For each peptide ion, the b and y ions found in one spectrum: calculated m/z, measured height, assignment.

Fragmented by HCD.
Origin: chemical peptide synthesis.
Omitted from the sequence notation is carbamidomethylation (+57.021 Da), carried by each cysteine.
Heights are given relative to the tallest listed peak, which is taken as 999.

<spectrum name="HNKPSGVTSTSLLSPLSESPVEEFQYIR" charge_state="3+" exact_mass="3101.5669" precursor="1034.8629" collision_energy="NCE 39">
<mz_array>175.119 252.109 288.203 380.204 411.217 428.222 451.266 454.733 548.773 579.325 590.803 605.315 621.310 705.373 720.379 726.393 753.899 821.426 855.436 908.458 984.479 1083.547 1096.538 1180.600 1209.622 1267.632 1322.706 1396.674 1409.738 1483.706 1596.790 1693.843 1780.875</mz_array>
<intensity_array>540 633 139 200 53 64 186 106 67 175 50 85 45 31 200 475 46 110 396 93 374 143 87 999 102 635 67 182 74 412 117 348 111</intensity_array>
<ion>"y1" "b2" "y2" "b3" "b8(2+)" "y6(2+)" "y3" "b9(2+)" "b11(2+)" "y4" "y9(2+)" "b12(2+)" "b6" "b14(2+)" "b7" "y5" "b15(2+)" "b8" "y6" "b9" "y7" "y8" "b11" "y9" "b12" "y10" "b13" "y11" "b14" "y12" "y13" "y14" "y15"</ion>
</spectrum>

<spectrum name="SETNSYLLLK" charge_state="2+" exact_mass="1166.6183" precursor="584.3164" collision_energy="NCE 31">
<mz_array>147.113 217.082 260.197 318.130 373.281 432.173 476.279 486.365 649.428 736.460 850.503 951.551 1080.594</mz_array>
<intensity_array>254 785 234 98 256 10 12 175 191 417 400 999 13</intensity_array>
<ion>"y1" "b2" "y2" "b3" "y3" "b4" "y8(2+)" "y4" "y5" "y6" "y7" "y8" "y9"</ion>
</spectrum>

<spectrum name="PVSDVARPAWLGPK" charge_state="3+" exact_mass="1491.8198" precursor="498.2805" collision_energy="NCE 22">
<mz_array>147.113 197.128 244.166 284.160 301.187 363.201 384.724 399.187 414.271 447.246 462.774 540.285 547.827 569.293 596.827 600.350 605.341 625.338 648.857 673.864 698.391 768.440</mz_array>
<intensity_array>3 167 11 14 10 26 3 27 3 2 3 7 91 2 4 2 41 15 999 2 258 16</intensity_array>
<ion>"y1" "b2" "y2" "b3" "y3" "b7(2+)" "y7(2+)" "b4" "y4" "b9(2+)" "y8(2+)" "b10(2+)" "y10(2+)" "b6" "b11(2+)" "y5" "y11(2+)" "b12(2+)" "y12(2+)" "b13(2+)" "y13(2+)" "y7"</ion>
</spectrum>

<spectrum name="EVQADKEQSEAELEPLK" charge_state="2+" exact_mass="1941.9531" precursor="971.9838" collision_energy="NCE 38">
<mz_array>147.113 229.118 260.197 357.177 357.250 428.214 486.292 508.238 543.241 572.759 599.376 608.278 672.799 700.867 728.419 799.456 800.378 1015.531 1143.589 1272.632 1344.591 1400.727 1586.791</mz_array>
<intensity_array>381 55 281 159 999 39 83 12 20 12 77 13 14 14 47 61 75 107 64 71 22 40 23</intensity_array>
<ion>"y1" "b2" "y2" "b3" "y3" "b4" "y4" "b9(2+)" "b5" "b10(2+)" "y5" "b11(2+)" "b12(2+)" "y12(2+)" "y6" "y7" "b7" "y9" "y10" "y11" "b12" "y12" "y14"</ion>
</spectrum>

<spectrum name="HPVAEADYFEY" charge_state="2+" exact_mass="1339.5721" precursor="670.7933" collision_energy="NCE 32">
<mz_array>182.081 235.119 311.124 334.187 360.669 405.224 534.267 605.304 720.331 883.394 1030.463 1159.505</mz_array>
<intensity_array>999 85 28 33 12 24 74 39 307 403 129 42</intensity_array>
<ion>"y1" "b2" "y2" "b3" "b7(2+)" "b4" "b5" "b6" "b7" "b8" "b9" "b10"</ion>
</spectrum>

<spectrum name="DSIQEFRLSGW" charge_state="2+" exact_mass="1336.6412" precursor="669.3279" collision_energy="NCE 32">
<mz_array>203.066 205.097 262.119 316.150 349.151 438.714 444.209 462.235 511.756 568.298 573.251 618.336 765.404 876.421 894.447 989.505 1022.505 1076.537 1133.559 1135.589</mz_array>
<intensity_array>168 308 343 83 61 13 43 27 25 12 38 260 698 224 918 69 999 146 120 65</intensity_array>
<ion>"b2" "y1" "y2" "b3" "y3" "b7(2+)" "b4" "y4" "y8(2+)" "y9(2+)" "b5" "y5" "y6" "b7" "y7" "b8" "y8" "b9" "b10" "y9"</ion>
</spectrum>

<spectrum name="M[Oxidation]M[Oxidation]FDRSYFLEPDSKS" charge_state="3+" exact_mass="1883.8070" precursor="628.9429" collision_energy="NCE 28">
<mz_array>106.050 234.145 267.132 295.078 321.177 331.653 357.141 388.195 400.657 436.204 442.146 461.729 482.189 533.257 555.723 557.173 612.265 662.299 664.828 676.786 713.275 722.341 725.312 775.383 782.826 795.875 800.307 826.342 869.393 922.452 963.370 1085.515 1110.438 1223.522 1352.565</mz_array>
<intensity_array>28 111 247 140 407 7 19 25 74 100 14 30 248 999 454 11 186 219 27 209 13 66 6 205 9 273 45 11 61 92 191 7 205 76 94</intensity_array>
<ion>"y1" "y2" "y5(2+)" "b2" "y3" "y6(2+)" "b5(2+)" "y7(2+)" "b6(2+)" "y4" "b3" "y8(2+)" "b7(2+)" "y5" "b8(2+)" "b4" "b9(2+)" "y6" "y11(2+)" "b10(2+)" "b5" "y12(2+)" "b11(2+)" "y7" "b12(2+)" "y13(2+)" "b6" "b13(2+)" "y14(2+)" "y8" "b7" "y9" "b8" "b9" "b10"</ion>
</spectrum>

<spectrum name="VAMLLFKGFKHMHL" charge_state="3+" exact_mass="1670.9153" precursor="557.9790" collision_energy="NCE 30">
<mz_array>132.102 171.113 269.161 302.153 400.201 415.237 435.226 499.274 537.260 572.808 629.350 665.355 685.892 751.412 786.931 869.445 997.540 1144.608</mz_array>
<intensity_array>697 999 599 135 114 62 39 181 124 377 712 88 702 925 707 237 143 89</intensity_array>
<ion>"y1" "b2" "y2" "b3" "y3" "b4" "y7(2+)" "y8(2+)" "y4" "y9(2+)" "y10(2+)" "y5" "y11(2+)" "y12(2+)" "y13(2+)" "y7" "y8" "y9"</ion>
</spectrum>

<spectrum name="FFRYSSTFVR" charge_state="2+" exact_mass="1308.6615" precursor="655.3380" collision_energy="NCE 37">
<mz_array>175.119 274.187 295.144 421.256 451.245 508.270 522.303 581.804 609.336 614.309 696.367 701.341 788.373 859.431 889.420 1036.489 1135.557</mz_array>
<intensity_array>999 83 165 75 206 130 44 89 175 33 465 58 79 900 346 406 90</intensity_array>
<ion>"y1" "y2" "b2" "y3" "b3" "y8(2+)" "y4" "y9(2+)" "y5" "b4" "y6" "b5" "b6" "y7" "b7" "b8" "b9"</ion>
</spectrum>

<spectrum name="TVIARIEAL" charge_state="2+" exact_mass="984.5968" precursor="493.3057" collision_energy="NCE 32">
<mz_array>132.102 201.123 203.139 314.207 393.248 541.346 601.367 672.404 783.472 785.488 854.509 884.556</mz_array>
<intensity_array>185 227 46 13 13 19 47 292 88 999 52 27</intensity_array>
<ion>"y1" "b2" "y2" "b3" "y7(2+)" "b5" "y5" "y6" "b7" "y7" "b8" "y8"</ion>
</spectrum>